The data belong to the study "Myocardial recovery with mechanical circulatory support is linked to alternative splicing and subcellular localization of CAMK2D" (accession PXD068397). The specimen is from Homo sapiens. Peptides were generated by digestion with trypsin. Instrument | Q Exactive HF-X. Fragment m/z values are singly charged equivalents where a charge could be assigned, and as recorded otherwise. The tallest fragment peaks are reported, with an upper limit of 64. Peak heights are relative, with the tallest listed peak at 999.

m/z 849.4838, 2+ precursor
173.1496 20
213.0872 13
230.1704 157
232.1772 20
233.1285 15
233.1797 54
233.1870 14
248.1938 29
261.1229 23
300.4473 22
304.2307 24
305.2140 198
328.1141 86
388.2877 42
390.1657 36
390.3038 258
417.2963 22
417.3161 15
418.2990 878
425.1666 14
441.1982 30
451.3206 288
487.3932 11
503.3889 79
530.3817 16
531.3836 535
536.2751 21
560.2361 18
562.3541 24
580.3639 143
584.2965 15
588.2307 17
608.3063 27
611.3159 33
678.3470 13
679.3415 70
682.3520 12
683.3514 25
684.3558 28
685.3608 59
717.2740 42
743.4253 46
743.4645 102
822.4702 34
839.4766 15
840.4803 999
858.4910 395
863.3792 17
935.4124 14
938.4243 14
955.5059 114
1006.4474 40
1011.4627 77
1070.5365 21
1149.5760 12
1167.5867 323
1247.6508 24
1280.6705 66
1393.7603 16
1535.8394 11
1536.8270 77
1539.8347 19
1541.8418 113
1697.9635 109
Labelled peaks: y1+ at 451.3206, y2+ at 580.3639, y3+ at 743.4253, y4+ at 840.4803, y5+ at 955.5059, y6+ at 1070.5365, y7+ at 1167.5867, y7++ at 584.2965, y8+ at 1280.6705, b1+ at 418.2990, b2+ at 531.3836, b4+ at 743.4645, b5+ at 858.4910, b8+ at 1247.6508, y2-H2O+ at 562.3541, y4-H2O+ at 822.4702, y7-H2O+ at 1149.5760, a1+ at 390.3038, a2+ at 503.3889, parent+ at 1697.9635, int PD at 213.0872, int PY-CO at 233.1285, int PY at 261.1229, int PDD at 328.1141, int PYE at 390.1657, int PDDP at 425.1666, int LPDD at 441.1982, int PDDPY at 588.2307, int PDDPYE at 717.2740, cleaved tag at 305.2140
Best hit: [TMTpro]-LLPDDPYEK[TMTpro] (very strong, 99%)
Elemental formula: C66[13C]14H126N12[15N]4O23
Backbone bonds with an ion: 8 of 8
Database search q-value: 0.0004
Protein: Glutathione S-transferase omega-1 (GSTO1, P78417)
Protein positions: 102-110
Species: Homo sapiens
Stretches of unproven order: none